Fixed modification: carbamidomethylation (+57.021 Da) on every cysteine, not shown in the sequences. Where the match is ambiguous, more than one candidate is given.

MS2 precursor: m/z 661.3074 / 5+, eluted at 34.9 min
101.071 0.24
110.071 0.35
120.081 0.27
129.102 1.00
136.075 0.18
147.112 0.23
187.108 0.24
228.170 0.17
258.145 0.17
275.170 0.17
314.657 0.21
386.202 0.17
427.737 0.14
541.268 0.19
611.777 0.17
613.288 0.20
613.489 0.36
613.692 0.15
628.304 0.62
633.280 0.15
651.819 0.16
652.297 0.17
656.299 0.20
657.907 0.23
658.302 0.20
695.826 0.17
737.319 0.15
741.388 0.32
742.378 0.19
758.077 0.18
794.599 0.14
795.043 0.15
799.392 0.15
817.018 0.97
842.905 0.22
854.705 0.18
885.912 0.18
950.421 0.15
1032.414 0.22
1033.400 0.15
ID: [-17.0265]-QEPWHGENAKGESGQSTNREQDLLSHEQK
How sure: 90%
Calculated monoisotopic mass: 3301.4984 Da
Bonds covered: 10 of 28
Neutral mass: 3301.501 Da
Residues the ladder does not order: Q1-E2, P3-A9, K10-Q15, T17-D22, H26-E27
Peak assignments: Imm-Q = 101.071, Imm-H = 110.071, y1-H2O = 129.102, y1 = 147.112, y2-NH3 = 258.145, y2 = 275.170, y5++ = 314.657, y3-H2O = 386.202, y7++ = 427.737, y4 = 541.268, y27^5 = 613.288, y27^5 M+1 = 613.489, y27^5 M+2 = 613.692, y5 = 628.304, precursor-NH3^5 = 657.907, b14-NH3++ = 737.319, y6 = 741.388, y13++ = 799.392, b22+++ = 817.018, y14++ = 842.905, b23+++ = 854.705, b9 = 1032.414

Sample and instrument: Organism of origin: Homo sapiens. Experimental condition: material: ejaculated spermatozoa. The enzyme used for digestion was trypsin. Fragment ions were generated by HCD.